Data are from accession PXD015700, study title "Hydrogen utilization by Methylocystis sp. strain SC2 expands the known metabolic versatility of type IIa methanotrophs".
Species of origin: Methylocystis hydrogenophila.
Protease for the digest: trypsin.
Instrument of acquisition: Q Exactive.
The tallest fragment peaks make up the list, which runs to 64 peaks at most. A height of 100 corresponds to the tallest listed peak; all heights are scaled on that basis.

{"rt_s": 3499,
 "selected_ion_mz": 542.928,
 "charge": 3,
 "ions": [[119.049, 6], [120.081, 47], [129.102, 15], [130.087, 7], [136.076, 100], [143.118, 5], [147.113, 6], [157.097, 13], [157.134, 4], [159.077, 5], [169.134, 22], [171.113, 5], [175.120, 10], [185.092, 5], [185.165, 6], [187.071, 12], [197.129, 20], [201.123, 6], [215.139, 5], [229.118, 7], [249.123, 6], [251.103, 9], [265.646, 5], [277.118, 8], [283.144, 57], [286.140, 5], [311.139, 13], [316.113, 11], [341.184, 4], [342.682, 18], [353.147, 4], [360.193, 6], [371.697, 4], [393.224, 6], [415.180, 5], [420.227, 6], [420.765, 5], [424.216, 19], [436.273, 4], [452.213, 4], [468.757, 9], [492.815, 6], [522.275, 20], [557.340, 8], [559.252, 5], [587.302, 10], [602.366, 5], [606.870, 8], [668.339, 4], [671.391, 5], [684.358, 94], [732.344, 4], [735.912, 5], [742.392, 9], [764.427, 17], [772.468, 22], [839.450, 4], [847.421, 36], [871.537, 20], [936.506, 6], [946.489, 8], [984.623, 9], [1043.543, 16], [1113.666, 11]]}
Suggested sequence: YFEGSPVYPGHFAR
Estimated confidence: high, 99%
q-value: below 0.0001
Precursor neutral mass: 1625.762 Da
Peak labels: 136.076 = imm. Y; 684.358 = y6; 283.144 = a2; 120.081 = imm. F; 847.421 = y7; 169.134 = internal PV-CO; 197.129 = internal PV; 522.275 = y9^2; 424.216 = y7^2; 342.682 = y6^2; 1043.543 = y9; 311.139 = b2; 187.071 = internal EG; 175.120 = y1; 587.302 = y5; 277.118 = internal FE; 946.489 = y8; 360.193 = internal PVY; 249.123 = internal FE-CO; 393.224 = y3; 185.092 = internal SP; 265.646 = y4^2; 159.077 = internal EG-CO; 341.184 = internal GSPV
Further peaks fit a co-eluting peptide: VGEEVEIVGIRPTTK, charge 3, m/z 542.97; its peaks: 147.113 = y1; 157.097 = b2; 286.140 = b3; 415.180 = b4; 602.366 = y5; 772.468 = y7; 871.537 = y8; 984.623 = y9; 1113.666 = y10